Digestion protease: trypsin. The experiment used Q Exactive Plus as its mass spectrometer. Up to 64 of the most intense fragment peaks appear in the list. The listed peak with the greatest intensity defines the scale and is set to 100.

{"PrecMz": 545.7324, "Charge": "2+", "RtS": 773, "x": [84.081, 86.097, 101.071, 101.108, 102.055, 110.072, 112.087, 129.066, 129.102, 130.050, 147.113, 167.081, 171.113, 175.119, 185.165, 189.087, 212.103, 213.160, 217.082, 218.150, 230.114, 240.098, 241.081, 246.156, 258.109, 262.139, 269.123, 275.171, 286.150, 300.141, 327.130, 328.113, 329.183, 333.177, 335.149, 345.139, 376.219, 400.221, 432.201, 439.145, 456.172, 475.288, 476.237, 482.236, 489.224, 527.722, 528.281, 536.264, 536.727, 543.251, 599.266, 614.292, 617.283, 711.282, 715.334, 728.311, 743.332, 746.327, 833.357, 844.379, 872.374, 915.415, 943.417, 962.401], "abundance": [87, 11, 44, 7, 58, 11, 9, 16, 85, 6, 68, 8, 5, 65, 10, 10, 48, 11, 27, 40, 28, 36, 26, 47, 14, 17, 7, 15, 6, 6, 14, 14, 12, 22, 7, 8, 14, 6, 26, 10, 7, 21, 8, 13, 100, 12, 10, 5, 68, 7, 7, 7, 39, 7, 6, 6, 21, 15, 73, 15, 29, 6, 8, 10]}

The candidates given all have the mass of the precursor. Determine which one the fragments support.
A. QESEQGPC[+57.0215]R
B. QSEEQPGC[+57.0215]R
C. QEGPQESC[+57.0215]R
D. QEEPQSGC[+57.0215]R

QESEQGPC[+57.0215]R, choice A.

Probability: 99%
Fragment assignments: 101.07 -> a1 | 102.06 -> immonium E | 112.09 -> immonium R-NH3 | 175.12 -> y1 | 189.09 -> int(ES-CO) | 217.08 -> int(ES) | 230.11 -> a2 | 240.10 -> b2-H2O | 241.08 -> b2-NH3 | 258.11 -> b2 | 327.13 -> b3-H2O | 328.11 -> b3-NH3 | 335.15 -> y2 | 345.14 -> b3 | 432.20 -> y3 | 456.17 -> b4-H2O | 489.22 -> y4 | 536.73 -> precursor-H2O++ | 617.28 -> y5 | 728.31 -> y6-H2O | 746.33 -> y6 | 833.36 -> y7 | 962.40 -> y8